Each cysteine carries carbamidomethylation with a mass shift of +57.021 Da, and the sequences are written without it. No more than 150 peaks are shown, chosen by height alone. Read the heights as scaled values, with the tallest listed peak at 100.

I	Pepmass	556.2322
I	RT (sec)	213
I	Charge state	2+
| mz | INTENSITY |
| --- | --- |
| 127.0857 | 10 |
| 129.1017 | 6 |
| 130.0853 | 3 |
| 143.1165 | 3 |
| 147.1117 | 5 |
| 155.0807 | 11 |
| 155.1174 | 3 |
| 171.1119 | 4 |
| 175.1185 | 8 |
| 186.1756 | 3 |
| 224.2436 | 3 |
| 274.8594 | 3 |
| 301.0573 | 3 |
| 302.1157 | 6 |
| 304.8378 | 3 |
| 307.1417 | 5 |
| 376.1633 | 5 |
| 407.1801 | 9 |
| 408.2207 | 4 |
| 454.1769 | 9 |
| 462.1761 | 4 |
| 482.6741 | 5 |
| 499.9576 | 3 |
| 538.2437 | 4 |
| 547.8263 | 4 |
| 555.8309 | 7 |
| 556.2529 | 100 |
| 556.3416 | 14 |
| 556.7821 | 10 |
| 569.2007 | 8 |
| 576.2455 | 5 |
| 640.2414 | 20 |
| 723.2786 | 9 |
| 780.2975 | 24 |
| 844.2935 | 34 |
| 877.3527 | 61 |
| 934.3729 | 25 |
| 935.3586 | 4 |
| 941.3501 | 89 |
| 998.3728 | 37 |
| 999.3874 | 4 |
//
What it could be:
1. LGPGMSDM[Oxidation]CK: 0.80
2. LGPGM[Oxidation]SDMCK: 0.15
Localization is not certain.
Fragment ions under the best match: 147.1117 [y1] | 307.1417 [y2] | 454.1769 [y3] | 569.2007 [y4] | 844.2935 [y7] | 941.3501 [y8] | 998.3728 [y9] | 171.1119 [b2] | 129.1017 [y1-H2O] | 130.0853 [y1-NH3] | 723.2786 [y6-CH4SO] | 780.2975 [y7-CH4SO] | 877.3527 [y8-CH4SO] | 462.1761 [y8-H2O++] | 934.3729 [y9-CH4SO] | 143.1165 [a2] | 127.0857 [internal GP-CO] | 155.0807 [internal GP]

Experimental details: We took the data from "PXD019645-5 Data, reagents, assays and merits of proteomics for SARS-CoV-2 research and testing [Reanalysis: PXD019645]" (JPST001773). For digestion, trypsin was used. Data acquired on Orbitrap Fusion Lumos.